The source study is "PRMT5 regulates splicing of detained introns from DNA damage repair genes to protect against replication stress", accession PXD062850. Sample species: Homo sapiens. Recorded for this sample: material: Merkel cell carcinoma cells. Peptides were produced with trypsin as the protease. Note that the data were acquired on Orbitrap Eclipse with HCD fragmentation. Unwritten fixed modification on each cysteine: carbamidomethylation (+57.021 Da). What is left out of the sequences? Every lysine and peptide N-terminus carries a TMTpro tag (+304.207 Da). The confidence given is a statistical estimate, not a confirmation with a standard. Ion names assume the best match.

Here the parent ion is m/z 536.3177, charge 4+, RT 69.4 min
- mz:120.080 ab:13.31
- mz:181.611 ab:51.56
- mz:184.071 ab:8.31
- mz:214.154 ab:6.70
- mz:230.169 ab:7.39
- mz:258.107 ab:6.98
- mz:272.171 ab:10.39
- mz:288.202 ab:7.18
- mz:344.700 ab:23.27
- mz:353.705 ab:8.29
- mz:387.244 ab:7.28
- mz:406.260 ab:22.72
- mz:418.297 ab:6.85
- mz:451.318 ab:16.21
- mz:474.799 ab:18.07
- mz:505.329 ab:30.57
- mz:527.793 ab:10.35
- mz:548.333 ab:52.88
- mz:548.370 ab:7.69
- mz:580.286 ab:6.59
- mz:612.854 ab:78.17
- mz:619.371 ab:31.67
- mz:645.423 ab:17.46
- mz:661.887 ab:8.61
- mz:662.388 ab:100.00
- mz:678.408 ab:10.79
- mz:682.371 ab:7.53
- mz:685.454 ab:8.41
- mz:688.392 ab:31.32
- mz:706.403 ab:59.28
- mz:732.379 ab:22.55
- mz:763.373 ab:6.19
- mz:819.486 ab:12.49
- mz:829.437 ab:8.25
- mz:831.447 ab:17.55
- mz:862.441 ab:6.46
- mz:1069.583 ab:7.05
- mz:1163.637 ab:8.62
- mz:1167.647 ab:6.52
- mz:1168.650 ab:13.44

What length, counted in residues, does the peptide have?
13 residues.

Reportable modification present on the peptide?
No, nothing to report.

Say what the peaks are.
662.388 y8++; 612.854 y7++; 706.403 b4; 548.333 y6++; 619.371 b3; 688.392 b4-H2O; 505.329 b2; 406.260 b1; 474.799 y5++; 645.423 y3; 451.318 y1; 120.080 imm(F); 819.486 b5; 678.408 a4; 548.370 y2; 580.286 int(EFFR)

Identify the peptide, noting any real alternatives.
TVNSIVEFFRPPK
Match probability: 99%

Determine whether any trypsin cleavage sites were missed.
No missed cleavages.

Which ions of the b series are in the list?
b1, b2, b3, b4 and b5.

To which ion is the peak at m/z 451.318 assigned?
m/z 451.318, ion y1, the last residue (K), charge 1+.

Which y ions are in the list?
y1, y2, y3, y5, y6, y7 and y8.